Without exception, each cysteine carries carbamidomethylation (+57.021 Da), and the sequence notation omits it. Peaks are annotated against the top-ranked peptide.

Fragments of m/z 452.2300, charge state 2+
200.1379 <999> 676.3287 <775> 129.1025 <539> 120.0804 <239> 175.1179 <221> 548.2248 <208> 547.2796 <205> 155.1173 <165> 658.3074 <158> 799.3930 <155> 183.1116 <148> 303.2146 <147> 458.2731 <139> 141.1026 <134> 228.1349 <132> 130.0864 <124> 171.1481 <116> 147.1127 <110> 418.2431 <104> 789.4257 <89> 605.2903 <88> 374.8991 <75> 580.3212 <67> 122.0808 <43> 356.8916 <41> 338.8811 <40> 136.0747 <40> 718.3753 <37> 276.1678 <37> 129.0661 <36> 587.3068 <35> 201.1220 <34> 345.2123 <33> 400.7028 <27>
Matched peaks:
147.1127 → y1+ +K
303.2146 → y2+ +R
418.2431 → y3+ +D
547.2796 → y4+ +E
676.3287 → y5+ +E
789.4257 → y6+ +I
228.1349 → b2+ +NI
129.1025 → y1-H2O+
130.0864 → y1-NH3+
658.3074 → y5-H2O+
200.1379 → a2+
Peptide matches:
- NIEEDRK [0.99]
Modifications: none
Elemental formula: C36H62N12O15
Matched intensity: 61%
Protein: Cullin-1 (Cul1, A0A8I5Y0H0)
Organism: Rattus norvegicus
Precursor neutral mass: 902.445 Da
Order taken from the database: none

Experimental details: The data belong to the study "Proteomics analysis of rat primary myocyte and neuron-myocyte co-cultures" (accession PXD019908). Sample origin: Rattus norvegicus. Proteins were proteolysed with trypsin. MS instrument: Q Exactive.